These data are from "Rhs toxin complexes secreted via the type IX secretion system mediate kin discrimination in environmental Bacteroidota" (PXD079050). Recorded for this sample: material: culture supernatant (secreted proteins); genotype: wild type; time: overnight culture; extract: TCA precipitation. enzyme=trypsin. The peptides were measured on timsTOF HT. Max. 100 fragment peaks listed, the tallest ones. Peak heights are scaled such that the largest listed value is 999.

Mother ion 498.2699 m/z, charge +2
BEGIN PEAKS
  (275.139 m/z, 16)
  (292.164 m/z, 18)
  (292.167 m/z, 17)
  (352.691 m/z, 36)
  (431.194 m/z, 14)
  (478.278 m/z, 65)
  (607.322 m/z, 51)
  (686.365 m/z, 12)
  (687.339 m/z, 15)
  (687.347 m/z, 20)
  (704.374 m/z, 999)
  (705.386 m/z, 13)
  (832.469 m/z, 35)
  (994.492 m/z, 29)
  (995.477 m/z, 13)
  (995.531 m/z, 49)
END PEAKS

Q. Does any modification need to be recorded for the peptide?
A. No, none.

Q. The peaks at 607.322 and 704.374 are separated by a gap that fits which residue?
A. The spacing of 97.052 matches proline (P), whose residue mass is 97.053.

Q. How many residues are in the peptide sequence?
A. Length: 8 residues.

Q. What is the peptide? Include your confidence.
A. {"YKPEGFVR": "high"}

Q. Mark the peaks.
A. 478.278 (y4); 607.322 (y5); 704.374 (y6); 352.691 (y6^2); 832.469 (y7); 292.164 (b2); 686.365 (y6-H2O); 687.347 (y6-NH3); 275.139 (b2-NH3); 995.531 (precursor); 431.194 (internal PEGF)

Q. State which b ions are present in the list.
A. b2.

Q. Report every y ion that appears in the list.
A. y4, y5, y6 and y7.

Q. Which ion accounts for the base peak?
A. Ion: y6. m/z: 704.374. Corresponds to the last 6 residues (PEGFVR), charge 1+.